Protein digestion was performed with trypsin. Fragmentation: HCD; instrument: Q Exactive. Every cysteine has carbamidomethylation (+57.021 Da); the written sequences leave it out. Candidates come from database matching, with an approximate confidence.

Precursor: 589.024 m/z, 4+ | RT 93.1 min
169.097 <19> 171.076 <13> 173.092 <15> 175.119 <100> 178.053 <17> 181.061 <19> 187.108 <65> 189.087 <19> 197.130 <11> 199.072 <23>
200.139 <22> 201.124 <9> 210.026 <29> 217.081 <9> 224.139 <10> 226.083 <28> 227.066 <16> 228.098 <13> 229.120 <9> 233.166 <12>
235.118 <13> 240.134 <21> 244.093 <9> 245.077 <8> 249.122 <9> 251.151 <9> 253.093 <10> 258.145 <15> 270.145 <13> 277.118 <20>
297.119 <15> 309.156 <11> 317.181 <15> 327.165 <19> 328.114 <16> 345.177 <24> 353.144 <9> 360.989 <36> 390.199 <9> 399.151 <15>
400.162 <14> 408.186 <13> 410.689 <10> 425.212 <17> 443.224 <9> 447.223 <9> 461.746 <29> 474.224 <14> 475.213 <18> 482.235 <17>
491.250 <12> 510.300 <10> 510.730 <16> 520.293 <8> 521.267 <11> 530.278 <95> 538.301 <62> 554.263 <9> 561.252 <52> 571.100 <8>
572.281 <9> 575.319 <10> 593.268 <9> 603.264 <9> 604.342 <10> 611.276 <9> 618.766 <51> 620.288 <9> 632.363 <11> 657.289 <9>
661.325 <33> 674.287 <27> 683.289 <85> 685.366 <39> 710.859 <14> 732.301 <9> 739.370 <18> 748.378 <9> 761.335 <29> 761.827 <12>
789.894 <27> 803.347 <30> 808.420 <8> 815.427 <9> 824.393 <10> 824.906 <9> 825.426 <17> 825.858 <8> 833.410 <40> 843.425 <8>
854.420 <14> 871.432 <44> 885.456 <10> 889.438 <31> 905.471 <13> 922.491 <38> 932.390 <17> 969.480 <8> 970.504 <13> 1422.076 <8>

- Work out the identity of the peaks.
  173.092: internal TA
175.119: y1
189.087: internal DT-CO
199.072: internal DT-H2O
200.139: internal AK
201.124: internal VE-CO
217.081: internal DT
226.083: b2-H2O
227.066: b2-NH3
229.120: internal VE
244.093: b2
245.077: internal ED
249.122: internal FE-CO
270.145: b5-NH3(2+)
277.118: internal FE
297.119: b3-H2O
390.199: internal IFE
410.689: y6(2+)
425.212: b4-H2O
443.224: b4
447.223: internal IFEG
474.224: y3-NH3
475.213: y7(2+)
491.250: y3
510.730: y8(2+)
538.301: b5-H2O
561.252: y9(2+)
603.264: y4-NH3
618.766: y10(2+)
620.288: y4
674.287: y11-H2O(2+)
683.289: y11(2+)
685.366: b6-H2O
732.301: y5-NH3
761.335: y13(2+)
803.347: y6-NH3
825.858: y14(2+)
871.432: b8-H2O
889.438: b8
932.390: y7-NH3
970.504: b9-H2O

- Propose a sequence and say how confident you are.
  ENAKIFEGVEDTAEAEECRR
Match confidence: confident, 99%

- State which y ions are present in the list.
  y1, y3, y4, y6, y7, y8, y9, y10, y11, y13 and y14.

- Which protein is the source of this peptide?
  Kinteoplast poly(A) polymerase complex 1 subunit (LtaPh_3228700, A0A640KPE5, Leishmania tarentolae), residues 546 to 565.